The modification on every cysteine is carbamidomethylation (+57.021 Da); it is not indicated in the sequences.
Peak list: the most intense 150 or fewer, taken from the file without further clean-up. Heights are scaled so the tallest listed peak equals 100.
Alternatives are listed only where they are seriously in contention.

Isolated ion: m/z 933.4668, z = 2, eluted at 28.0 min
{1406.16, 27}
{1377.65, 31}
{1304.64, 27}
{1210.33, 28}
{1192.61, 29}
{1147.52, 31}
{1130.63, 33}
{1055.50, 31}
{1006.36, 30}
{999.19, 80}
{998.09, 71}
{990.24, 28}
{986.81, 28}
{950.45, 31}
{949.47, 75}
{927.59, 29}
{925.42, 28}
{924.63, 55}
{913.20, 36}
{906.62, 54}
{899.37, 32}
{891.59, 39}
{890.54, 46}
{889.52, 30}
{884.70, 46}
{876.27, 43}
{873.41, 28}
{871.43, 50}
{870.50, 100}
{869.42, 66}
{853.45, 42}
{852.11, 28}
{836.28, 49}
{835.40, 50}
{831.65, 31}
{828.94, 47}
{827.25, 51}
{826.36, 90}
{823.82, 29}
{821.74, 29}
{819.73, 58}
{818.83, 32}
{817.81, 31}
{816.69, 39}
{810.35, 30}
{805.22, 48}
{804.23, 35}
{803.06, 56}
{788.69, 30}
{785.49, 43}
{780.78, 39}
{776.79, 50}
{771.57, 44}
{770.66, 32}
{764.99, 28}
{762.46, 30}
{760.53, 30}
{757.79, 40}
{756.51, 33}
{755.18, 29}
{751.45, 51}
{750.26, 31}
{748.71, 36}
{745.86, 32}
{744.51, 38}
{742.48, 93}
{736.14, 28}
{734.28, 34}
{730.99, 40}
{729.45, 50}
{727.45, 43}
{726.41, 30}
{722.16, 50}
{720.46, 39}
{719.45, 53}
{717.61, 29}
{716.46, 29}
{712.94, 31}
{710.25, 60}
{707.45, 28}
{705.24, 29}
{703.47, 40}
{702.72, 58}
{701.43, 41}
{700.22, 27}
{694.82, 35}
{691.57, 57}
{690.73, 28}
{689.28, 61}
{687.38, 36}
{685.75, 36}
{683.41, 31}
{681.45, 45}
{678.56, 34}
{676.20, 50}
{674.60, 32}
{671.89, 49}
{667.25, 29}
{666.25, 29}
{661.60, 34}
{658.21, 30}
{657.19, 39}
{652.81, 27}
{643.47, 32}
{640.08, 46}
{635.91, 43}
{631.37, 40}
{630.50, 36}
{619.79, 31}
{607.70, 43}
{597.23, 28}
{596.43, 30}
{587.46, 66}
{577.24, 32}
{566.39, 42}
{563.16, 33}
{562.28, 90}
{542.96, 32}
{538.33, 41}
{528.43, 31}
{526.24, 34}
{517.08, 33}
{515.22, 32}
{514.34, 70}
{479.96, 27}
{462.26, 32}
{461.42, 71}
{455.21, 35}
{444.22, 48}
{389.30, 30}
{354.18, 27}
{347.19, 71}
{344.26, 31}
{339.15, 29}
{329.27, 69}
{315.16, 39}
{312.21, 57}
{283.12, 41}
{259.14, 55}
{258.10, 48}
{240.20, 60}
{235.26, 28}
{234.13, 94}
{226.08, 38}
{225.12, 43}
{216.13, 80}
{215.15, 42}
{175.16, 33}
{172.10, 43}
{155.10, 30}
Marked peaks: 234.13 [y2] | 347.19 [y3] | 461.42 [y4] | 562.28 [y5] | 890.54 [y8] | 1147.52 [y10] | 258.10 [b2] | 389.30 [b3] | 596.43 [b10(2+)] | 1304.64 [b11] | 652.81 [b11(2+)] | 873.41 [y8-NH3] | 924.63 [p-H2O(2+)] | 563.16 [y5 M+1]
Candidates: {"KEMTNDEKNTITNLSK": 0.99}
Monoisotopic mass: 1864.9200 Da
Mass error: -0.5 ppm
Share of listed intensity explained: 11%
Bonds covered: 9 of 15
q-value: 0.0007
Source protein: DNA topoisomerase 1 (Top1, Q04750)
Location: 286-301
Species: Mus musculus
Measured neutral mass: 1864.919 Da
Order taken from the database: K1-E2, T4-D6, E7-K8, N9-T10, S15-K16

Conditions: In terms of species, the sample is from Mus musculus. Protein cleavage by trypsin. Expect fragment mass errors of up to 0.5 m/z.